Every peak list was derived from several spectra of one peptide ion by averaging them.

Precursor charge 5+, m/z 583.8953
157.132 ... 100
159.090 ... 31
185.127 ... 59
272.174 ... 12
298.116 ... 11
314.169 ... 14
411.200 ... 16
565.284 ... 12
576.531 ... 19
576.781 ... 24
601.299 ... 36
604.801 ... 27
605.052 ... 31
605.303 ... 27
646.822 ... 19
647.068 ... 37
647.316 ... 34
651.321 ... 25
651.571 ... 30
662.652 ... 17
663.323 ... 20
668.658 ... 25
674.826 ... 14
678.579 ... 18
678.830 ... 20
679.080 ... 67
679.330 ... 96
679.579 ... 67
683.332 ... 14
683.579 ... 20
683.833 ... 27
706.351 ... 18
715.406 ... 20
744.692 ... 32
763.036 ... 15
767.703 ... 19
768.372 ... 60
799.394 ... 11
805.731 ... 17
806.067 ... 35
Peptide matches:
  ALEWLADIW[+15.9949]WDDKKHYNPSLKDR (confidence 40%)
  ALEWLADIWW[+15.9949]DDKKHYNPSLKDR (confidence 40%)
  ALEW[+15.9949]LADIWWDDKKHYNPSLKDR (confidence 5%)
Localization is not certain.
Peak labels (top candidate):
157.132 ... 100 = a2
159.090 ... 31 = W immonium
185.127 ... 59 = b2
272.174 ... 12 = ?
298.116 ... 11 = ?
314.169 ... 14 = b3
411.200 ... 16 = ?
565.284 ... 12 = y9 2+
576.531 ... 19 = ?
576.781 ... 24 = ?
601.299 ... 36 = y14 3+
604.801 ... 27 = ?
605.052 ... 31 = ?
605.303 ... 27 = ?
646.822 ... 19 = ?
647.068 ... 37 = ?
647.316 ... 34 = ?
651.321 ... 25 = ?
651.571 ... 30 = ?
662.652 ... 17 = ?
663.323 ... 20 = ?
668.658 ... 25 = y15 3+
674.826 ... 14 = ?
678.579 ... 18 = ?
678.830 ... 20 = ?
679.080 ... 67 = ?
679.330 ... 96 = ?
679.579 ... 67 = ?
683.332 ... 14 = ?
683.579 ... 20 = ?
683.833 ... 27 = ?
706.351 ... 18 = y16 3+
715.406 ... 20 = y6
744.692 ... 32 = y17 3+
763.036 ... 15 = ?
767.703 ... 19 = ?
768.372 ... 60 = y18 3+
799.394 ... 11 = b7
805.731 ... 17 = ?
806.067 ... 35 = y19 3+

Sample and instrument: Precursor fragmentation: HCD.